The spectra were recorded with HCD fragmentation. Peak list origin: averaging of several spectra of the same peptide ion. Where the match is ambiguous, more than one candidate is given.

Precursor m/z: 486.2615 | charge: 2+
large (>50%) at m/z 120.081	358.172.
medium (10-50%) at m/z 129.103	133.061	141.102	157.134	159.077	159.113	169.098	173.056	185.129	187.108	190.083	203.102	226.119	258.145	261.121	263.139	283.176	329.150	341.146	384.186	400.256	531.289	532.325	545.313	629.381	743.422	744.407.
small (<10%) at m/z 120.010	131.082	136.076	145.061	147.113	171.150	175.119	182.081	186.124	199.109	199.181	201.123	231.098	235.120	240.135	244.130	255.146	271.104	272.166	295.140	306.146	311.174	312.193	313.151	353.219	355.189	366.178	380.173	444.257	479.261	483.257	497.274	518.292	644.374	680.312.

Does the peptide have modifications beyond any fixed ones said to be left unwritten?
No, there is none to report.

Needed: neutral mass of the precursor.
From (m/z − 1.00728) × 2 we get 970.508 Da.

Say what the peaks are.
[(133.061, "y1"), (190.083, "y2"), (261.121, "y3"), (358.172, "y4"), (187.108, "b2"), (258.145, "b3"), (173.056, "y2-NH3"), (341.146, "y4-NH3"), (169.098, "b2-H2O"), (240.135, "b3-H2O"), (353.219, "b4-H2O"), (497.274, "b6-H2O"), (159.113, "a2"), (226.119, "int PAG"), (244.130, "int SGV"), (272.166, "int ALS")]

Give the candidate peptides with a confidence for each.
SVALSGVPAGN
Chance of being right: 99%

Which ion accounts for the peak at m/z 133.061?
m/z 133.061 is assigned as y1, that is, the last residue (N), charge 1+.

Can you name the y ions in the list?
y1, y2, y3 and y4.

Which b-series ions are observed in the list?
b2 and b3.